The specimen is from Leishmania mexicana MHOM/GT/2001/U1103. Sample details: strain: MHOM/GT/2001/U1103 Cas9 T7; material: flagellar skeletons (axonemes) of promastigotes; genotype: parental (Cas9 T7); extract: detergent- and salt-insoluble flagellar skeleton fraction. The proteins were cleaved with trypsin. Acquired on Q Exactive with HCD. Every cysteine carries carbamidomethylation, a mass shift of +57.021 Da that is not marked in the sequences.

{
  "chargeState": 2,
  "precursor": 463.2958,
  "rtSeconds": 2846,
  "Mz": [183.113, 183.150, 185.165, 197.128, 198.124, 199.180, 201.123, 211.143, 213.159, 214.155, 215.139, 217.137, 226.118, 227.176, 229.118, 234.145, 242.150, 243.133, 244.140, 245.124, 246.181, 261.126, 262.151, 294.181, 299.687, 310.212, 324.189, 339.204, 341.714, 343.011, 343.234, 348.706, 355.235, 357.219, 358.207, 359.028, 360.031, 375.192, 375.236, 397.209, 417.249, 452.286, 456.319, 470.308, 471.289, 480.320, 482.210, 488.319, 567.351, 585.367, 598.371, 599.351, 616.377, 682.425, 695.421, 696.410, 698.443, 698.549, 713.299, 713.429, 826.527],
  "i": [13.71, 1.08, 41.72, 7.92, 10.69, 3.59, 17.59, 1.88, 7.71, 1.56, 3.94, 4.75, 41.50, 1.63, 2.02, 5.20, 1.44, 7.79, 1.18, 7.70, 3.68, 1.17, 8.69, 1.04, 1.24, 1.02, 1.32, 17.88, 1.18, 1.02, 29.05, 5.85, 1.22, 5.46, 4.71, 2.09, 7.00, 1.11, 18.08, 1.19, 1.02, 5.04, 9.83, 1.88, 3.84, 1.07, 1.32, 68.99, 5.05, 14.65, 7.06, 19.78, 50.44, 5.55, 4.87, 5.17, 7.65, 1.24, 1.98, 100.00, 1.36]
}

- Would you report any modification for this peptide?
  No, there is none to report.

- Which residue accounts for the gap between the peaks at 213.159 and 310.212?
  Peak-to-peak difference 97.053; matches proline (P), residue mass 97.053.

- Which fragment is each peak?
  y2 +SR at 262.151 | y3 +L at 375.236 | y4 +L at 488.319 | y5 +Q at 616.377 | y6 +P at 713.429 | y6^2 at 357.219 | b2 +VL at 213.159 | b3 +P at 310.212 | y2-18 at 244.140 | y2-17 at 245.124 | y3-17 at 358.207 | y4-18 at 470.308 | y4-17 at 471.289 | y5-18 at 598.371 | y5-17 at 599.351 | y5-18^2 at 299.687 | y6-18 at 695.421 | y6-17 at 696.410 | y6-17^2 at 348.706 | a2 at 185.165 | int LS-18 at 183.113 | int LP-28 at 183.150 | int PQ-28 at 198.124 | int LL-28 at 199.180 | int LS at 201.123 | int LP at 211.143 | int QL-28 at 214.155 | int PQ at 226.118 | int LL at 227.176 | int QL at 242.150 | int LPQ at 339.204 | int QLL at 355.235 | int LPQL at 452.286

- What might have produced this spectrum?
  1. VLPQLLSR | near certain

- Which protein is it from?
  Uncharacterized protein (LMXM_09_0520, E9AMQ3), residues 598 to 605.